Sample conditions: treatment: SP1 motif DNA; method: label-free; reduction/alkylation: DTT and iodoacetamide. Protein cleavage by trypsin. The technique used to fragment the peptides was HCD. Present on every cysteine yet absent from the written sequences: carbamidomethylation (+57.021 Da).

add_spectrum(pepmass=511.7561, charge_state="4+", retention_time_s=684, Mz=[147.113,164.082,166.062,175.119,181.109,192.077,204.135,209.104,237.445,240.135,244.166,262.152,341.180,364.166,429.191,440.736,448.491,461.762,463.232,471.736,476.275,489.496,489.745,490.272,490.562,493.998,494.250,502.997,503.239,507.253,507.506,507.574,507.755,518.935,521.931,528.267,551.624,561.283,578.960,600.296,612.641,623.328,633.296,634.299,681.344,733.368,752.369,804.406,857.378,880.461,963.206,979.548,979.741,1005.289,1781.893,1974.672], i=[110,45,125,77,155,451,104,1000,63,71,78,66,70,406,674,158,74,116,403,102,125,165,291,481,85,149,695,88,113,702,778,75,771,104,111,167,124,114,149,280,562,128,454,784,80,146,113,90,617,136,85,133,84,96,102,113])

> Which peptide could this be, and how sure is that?
AHTVRHEEKVPCHVCGK
Match probability: 99%

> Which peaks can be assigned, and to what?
{"147.113": "y1", "181.109": "a2", "204.135": "y2", "209.104": "b2", "364.166": "y3", "429.191": "y7 2+", "463.232": "y4", "471.736": "b8-H2O 2+", "493.998": "y16 4+", "507.253": "precursor-H2O 4+", "507.506": "precursor-NH3 4+", "507.755": "precursor-NH3 4+ 13C", "578.960": "y14 3+", "600.296": "y5", "612.641": "y15 3+", "633.296": "b16 3+", "857.378": "y7"}